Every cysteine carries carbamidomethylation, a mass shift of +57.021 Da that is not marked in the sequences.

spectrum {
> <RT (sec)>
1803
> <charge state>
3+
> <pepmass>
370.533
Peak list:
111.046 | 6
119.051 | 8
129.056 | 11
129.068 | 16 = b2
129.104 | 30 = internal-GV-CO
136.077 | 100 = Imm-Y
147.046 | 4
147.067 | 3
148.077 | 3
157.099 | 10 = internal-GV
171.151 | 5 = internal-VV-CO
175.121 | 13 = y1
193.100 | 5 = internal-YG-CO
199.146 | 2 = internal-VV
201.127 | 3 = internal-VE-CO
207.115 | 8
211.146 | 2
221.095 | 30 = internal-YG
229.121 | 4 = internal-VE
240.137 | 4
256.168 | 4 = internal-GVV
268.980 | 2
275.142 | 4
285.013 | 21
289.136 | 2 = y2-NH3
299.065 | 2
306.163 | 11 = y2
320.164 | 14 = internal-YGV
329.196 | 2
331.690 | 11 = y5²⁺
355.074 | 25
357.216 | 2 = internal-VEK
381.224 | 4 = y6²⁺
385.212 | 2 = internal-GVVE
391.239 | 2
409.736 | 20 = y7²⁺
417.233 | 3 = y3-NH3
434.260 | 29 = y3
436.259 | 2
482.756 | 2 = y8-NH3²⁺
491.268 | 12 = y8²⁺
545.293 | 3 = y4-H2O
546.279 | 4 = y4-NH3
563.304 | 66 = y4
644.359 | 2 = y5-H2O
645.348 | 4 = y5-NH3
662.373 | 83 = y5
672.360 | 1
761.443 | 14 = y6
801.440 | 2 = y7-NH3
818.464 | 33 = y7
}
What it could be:
#1 GAYGVVEKMR (confident)
PTMs: none
Chemical formula: C48H80N14O14S
Calculated mass: 1108.5699 Da
Cleavages seen: 8 of 9
Protein match: Dual specificity mitogen-activated protein kinase kinase 6 (MAP2K6, P52564)
Position in protein: 62-71
Organism: Homo sapiens
Order not shown by the fragments: G1-A2

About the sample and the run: Sample organism: Homo sapiens. Proteins were cut into peptides with trypsin. Fragmentation by HCD.